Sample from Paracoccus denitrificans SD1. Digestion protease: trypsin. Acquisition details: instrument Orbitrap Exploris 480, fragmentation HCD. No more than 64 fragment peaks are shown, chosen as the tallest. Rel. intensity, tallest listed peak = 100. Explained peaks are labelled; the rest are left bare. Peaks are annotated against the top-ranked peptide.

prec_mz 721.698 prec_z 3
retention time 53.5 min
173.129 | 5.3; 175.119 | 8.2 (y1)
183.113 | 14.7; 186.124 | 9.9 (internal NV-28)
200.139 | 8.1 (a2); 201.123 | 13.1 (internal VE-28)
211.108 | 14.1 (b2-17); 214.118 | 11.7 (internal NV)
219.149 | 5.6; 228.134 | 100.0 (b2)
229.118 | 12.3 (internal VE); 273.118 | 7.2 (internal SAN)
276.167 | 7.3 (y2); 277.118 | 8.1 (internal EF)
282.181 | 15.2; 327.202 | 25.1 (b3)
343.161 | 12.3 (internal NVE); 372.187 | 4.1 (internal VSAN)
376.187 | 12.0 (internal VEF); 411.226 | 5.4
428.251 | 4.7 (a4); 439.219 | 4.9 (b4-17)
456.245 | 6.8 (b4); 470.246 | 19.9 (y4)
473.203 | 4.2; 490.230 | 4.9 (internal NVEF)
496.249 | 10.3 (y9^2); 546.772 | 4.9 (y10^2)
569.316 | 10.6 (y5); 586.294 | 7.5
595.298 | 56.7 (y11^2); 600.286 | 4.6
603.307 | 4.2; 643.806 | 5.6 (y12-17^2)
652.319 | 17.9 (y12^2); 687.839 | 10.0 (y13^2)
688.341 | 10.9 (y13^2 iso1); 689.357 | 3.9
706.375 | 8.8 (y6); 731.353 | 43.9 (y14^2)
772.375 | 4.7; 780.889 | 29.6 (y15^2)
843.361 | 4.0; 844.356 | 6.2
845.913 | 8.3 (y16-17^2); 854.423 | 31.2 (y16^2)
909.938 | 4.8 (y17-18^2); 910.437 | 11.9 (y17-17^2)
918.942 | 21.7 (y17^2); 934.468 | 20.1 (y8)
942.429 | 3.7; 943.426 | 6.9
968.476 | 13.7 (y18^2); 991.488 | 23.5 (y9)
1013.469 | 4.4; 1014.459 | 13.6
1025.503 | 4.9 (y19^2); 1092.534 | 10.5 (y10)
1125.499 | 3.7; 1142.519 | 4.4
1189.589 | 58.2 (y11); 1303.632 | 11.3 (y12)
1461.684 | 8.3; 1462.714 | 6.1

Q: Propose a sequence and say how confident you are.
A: INVEFVSANPTGPMHVGHTR
Confidence: confident, 99%

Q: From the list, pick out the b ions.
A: b2, b3 and b4.

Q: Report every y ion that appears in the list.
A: y1, y2, y4, y5, y6, y8, y9, y10, y11, y12, y13, y14, y15, y16, y17, y18 and y19.

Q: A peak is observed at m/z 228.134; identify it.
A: That peak, m/z 228.134, is b2: the first 2 residues (IN), charge 1+.